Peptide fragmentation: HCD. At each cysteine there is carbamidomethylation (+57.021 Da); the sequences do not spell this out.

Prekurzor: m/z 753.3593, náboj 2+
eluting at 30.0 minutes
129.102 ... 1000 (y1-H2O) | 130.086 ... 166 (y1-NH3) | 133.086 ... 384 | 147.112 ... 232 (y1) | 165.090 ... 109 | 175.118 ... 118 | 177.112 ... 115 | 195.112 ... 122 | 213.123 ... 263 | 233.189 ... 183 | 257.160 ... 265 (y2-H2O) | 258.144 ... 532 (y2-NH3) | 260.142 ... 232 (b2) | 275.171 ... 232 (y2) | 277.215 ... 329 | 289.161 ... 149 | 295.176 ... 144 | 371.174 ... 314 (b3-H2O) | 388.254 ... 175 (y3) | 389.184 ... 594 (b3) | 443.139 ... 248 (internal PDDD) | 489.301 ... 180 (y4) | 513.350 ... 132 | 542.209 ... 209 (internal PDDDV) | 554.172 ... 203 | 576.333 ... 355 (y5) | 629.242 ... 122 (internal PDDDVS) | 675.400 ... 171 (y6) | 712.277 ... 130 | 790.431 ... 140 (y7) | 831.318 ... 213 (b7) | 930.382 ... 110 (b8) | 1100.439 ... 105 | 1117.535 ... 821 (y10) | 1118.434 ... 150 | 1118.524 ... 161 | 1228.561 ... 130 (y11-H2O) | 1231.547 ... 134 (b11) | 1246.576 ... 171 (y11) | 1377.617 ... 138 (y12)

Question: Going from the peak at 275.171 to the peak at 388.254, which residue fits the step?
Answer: Gap: 113.083 | Match: leucine or isoleucine (L/I) | Residue mass: 113.084

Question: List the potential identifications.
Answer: KMEPDDDVSTLQK (confidence 99%)

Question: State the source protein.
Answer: Mitogen-activated protein kinase kinase kinase kinase 1 (MAP4K1, Q92918), residues 49 to 61.